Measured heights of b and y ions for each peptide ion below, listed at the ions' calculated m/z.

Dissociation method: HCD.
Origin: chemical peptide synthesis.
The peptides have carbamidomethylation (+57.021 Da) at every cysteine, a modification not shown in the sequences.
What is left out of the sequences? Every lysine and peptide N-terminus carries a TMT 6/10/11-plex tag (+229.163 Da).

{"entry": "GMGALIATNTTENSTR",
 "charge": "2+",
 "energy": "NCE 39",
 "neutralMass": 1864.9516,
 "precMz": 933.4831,
 "data": [[175.12, 53, "y1"], [276.17, 13, "y2"], [287.19, 55, "b1"], [363.20, 9, "y3"], [418.23, 26, "b2"], [475.25, 47, "b3"], [477.24, 29, "y4"], [546.29, 100, "b4"], [606.28, 6, "y5"], [659.37, 99, "b5"], [707.33, 7, "y6"], [772.46, 44, "b6"], [790.39, 3, "y15^2+"], [808.38, 7, "y7"], [843.50, 22, "b7"], [922.42, 8, "y8"], [944.54, 5, "b8"], [1023.47, 7, "y9"], [1058.59, 4, "b9"], [1094.51, 12, "y10"], [1207.59, 7, "y11"], [1320.68, 5, "y12"], [1448.73, 4, "y14"], [1691.85, 6, "b15"]]}

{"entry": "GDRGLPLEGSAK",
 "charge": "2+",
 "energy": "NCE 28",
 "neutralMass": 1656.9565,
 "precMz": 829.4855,
 "data": [[287.19, 2, "b1"], [376.28, 53, "y1"], [402.22, 31, "b2"], [447.31, 20, "y2"], [558.32, 33, "b3"], [591.37, 64, "y4"], [606.33, 4, "b10^2+"], [615.34, 11, "b4"], [628.88, 100, "y10^2+"], [641.85, 4, "b11^2+"], [686.39, 11, "y11^2+"], [720.41, 16, "y5"], [728.43, 22, "b5"], [825.48, 2, "b6"], [833.49, 4, "y6"], [930.55, 64, "y7"], [938.56, 18, "b7"], [1043.63, 11, "y8"], [1067.60, 60, "b8"], [1100.65, 36, "y9"], [1124.63, 7, "b9"], [1211.66, 7, "b10"], [1256.75, 13, "y10"], [1282.70, 18, "b11"]]}

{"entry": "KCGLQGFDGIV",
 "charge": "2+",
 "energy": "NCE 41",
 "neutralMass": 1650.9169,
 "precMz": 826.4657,
 "data": [[118.09, 1, "y1"], [231.17, 3, "y2"], [523.32, 49, "b5^2+"], [551.83, 47, "b6^2+"], [587.43, 12, "b1"], [625.36, 15, "b7^2+"], [682.87, 100, "b8^2+"], [711.38, 42, "b9^2+"], [747.46, 4, "b2"], [767.93, 1, "b10^2+"], [804.48, 9, "b3"], [917.56, 9, "b4"], [1045.62, 7, "b5"], [1102.64, 5, "b6"], [1364.74, 5, "b8"], [1421.76, 3, "b9"]]}

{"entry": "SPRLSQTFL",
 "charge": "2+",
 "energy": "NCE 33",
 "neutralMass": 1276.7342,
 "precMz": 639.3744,
 "data": [[132.10, 6, "y1"], [279.17, 32, "y2"], [317.20, 32, "b1"], [342.22, 4, "b4^2+"], [385.74, 8, "b5^2+"], [432.75, 4, "y7^2+"], [449.77, 15, "b6^2+"], [500.29, 51, "b7^2+"], [508.28, 3, "y4"], [570.36, 6, "b3"], [573.83, 100, "b8^2+"], [898.53, 7, "b6"], [961.55, 25, "y8"], [999.58, 7, "b7"]]}

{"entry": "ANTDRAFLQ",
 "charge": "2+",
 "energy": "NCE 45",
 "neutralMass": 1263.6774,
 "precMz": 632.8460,
 "data": [[147.08, 33, "y1"], [260.16, 6, "y2"], [301.21, 2, "b1"], [394.22, 100, "b5^2+"], [407.23, 1, "y3"], [415.25, 2, "b2"], [429.74, 11, "b6^2+"], [503.27, 3, "b7^2+"], [516.30, 2, "b3"], [631.32, 5, "b4"], [634.37, 2, "y5"], [787.43, 37, "b5"], [858.46, 9, "b6"], [1005.53, 2, "b7"]]}

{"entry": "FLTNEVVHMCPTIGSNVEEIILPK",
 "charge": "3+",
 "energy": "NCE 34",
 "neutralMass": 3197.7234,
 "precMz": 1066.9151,
 "data": [[376.28, 16, "y1"], [377.24, 6, "b1"], [473.33, 100, "y2"], [585.33, 30, "b8^2+"], [586.41, 26, "y3"], [650.85, 12, "b9^2+"], [699.50, 18, "y4"], [705.41, 5, "b4"], [730.86, 32, "b10^2+"], [812.58, 7, "y5"], [829.92, 7, "b12^2+"], [834.46, 11, "b5"], [886.46, 7, "b13^2+"], [914.97, 4, "b14^2+"], [933.52, 19, "b6"], [941.62, 10, "y6"], [1015.51, 14, "b16^2+"], [1032.59, 32, "b7"], [1065.04, 11, "b17^2+"], [1070.67, 8, "y7"], [1084.08, 6, "y17^2+"], [1129.56, 5, "b18^2+"], [1169.65, 13, "b8"], [1194.08, 20, "b19^2+"], [1250.62, 11, "b20^2+"], [1300.69, 5, "b9"], [1307.17, 6, "b21^2+"], [1363.71, 4, "b22^2+"], [1427.83, 7, "y11"], [1460.72, 6, "b10"]]}